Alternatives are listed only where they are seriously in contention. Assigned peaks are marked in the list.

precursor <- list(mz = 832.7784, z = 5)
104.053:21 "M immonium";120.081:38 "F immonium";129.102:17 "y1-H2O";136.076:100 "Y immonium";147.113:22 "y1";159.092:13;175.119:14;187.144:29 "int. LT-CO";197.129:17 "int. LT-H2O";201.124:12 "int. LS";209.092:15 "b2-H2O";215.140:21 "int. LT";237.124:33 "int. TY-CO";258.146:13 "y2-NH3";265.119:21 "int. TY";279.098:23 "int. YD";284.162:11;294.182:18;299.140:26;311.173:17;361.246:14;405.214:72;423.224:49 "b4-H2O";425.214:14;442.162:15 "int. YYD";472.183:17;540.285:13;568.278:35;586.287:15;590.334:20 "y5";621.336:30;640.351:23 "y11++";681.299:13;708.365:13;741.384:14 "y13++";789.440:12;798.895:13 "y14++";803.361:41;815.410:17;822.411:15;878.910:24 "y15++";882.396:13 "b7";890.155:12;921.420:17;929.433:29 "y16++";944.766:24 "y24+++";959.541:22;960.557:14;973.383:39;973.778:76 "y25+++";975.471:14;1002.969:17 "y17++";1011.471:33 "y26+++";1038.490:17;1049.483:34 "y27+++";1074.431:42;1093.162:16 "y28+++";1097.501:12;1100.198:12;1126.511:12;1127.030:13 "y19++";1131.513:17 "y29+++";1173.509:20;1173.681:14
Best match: EPLTYYDMNLSAQDHQTFFTC[+57.0215]DSDHLRPADAIMQK with an M+1 precursor
Confidence in the match: moderate, 80%
Other contenders: something else, very weak, 20%

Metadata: The sample is from Homo sapiens. The sample: material: kidney tissue; method: LC-MS/MS, Q Exactive HF. The proteins had been digested by trypsin. Ion dissociation was performed by HCD.